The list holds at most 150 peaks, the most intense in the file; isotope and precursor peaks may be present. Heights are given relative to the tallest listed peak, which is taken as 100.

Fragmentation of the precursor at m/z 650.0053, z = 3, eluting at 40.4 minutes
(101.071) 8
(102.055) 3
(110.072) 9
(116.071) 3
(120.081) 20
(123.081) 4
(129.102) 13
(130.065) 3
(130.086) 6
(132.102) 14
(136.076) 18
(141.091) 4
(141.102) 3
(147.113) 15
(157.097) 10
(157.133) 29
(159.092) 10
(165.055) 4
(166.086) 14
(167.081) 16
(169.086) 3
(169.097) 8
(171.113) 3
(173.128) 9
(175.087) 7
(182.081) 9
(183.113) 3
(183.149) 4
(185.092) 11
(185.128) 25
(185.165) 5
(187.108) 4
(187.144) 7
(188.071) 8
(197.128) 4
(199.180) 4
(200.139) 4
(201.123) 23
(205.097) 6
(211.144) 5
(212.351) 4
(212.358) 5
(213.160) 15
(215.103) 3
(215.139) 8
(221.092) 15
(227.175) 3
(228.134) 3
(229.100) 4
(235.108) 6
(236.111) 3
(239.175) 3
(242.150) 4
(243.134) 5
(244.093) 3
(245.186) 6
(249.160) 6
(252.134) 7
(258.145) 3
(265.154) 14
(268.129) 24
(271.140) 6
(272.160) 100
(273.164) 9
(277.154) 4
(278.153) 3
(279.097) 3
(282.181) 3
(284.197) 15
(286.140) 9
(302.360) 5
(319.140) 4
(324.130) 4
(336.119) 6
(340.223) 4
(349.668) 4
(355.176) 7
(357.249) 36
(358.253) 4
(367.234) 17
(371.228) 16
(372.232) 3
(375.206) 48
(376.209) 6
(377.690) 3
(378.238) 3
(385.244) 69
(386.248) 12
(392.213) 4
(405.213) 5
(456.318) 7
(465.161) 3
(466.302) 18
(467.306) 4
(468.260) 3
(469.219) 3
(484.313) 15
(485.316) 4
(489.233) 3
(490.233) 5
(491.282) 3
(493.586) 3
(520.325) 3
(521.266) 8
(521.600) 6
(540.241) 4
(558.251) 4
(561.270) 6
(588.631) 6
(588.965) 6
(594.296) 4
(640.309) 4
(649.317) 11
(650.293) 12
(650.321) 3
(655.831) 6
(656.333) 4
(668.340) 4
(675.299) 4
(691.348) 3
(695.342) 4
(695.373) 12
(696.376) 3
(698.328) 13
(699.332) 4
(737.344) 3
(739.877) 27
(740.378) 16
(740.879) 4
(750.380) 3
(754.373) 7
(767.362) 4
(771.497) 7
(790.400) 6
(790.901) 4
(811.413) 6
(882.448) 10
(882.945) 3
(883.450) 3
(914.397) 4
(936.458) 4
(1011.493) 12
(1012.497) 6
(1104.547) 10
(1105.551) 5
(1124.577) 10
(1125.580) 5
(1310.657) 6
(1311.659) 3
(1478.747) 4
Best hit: LAPSTPAWLEAIHADPMK (99%)
Modified residues: none; Formula: C89H138N22O25S; Theoretical neutral mass: 1946.9924 Da; Precursor error: +0.8 ppm; Intensity explained: 31%; Cleavages seen: 16 of 17; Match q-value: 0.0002; From protein: Protein translocase subunit SecD (secD, A0A128WSD9); Location: 104-121; Observed mass: 1946.994 Da; Peptide ends: one end was not made by the enzyme; Residues whose order the peaks leave open: L1-A2
Matched peaks: 147.11: y1 +K, 278.15: y2 +M, 375.21: y3 +P, 490.23: y4 +D, 561.27: y5 +A, 698.33: y6 +H, 349.67: y6++, 811.41: y7 +I, 882.45: y8 +A, 1011.49: y9 +E, 1124.58: y10 +L, 1310.66: y11 +W, 655.83: y11++, 691.35: y12++ +A, 1478.75: y13 +P, 739.88: y13++, 790.40: y14++ +T, 588.63: y16+++ +PS, 185.13: b2 +LA, 282.18: b3 +P, 129.10: y1-H2O, 130.09: y1-NH3, 157.13: a2, 268.13: internal PST-H2O, 286.14: internal PST, 324.13: internal HAD, 355.18: internal PAW, 468.26: internal PAWL, 640.31: internal PSTPAW, 668.34: internal PAWLEA, 102.06: imm(E), 110.07: imm(H), 159.09: imm(W), 376.21: y3 iso1, 588.97: y16+++ iso1, 656.33: y11++ iso1, 699.33: y6 iso1, 740.38: y13++ iso1, 740.88: y13++ iso2, 790.90: y14++ iso1, 883.45: y8 iso1, 1012.50: y9 iso1, 1125.58: y10 iso1, 1311.66: y11 iso1

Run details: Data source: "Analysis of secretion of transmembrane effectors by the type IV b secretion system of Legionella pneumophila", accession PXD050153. The sample derives from Legionella pneumophila. The digest was prepared with trypsin. The fragmentation method was HCD, and the measurements were made on Q Exactive.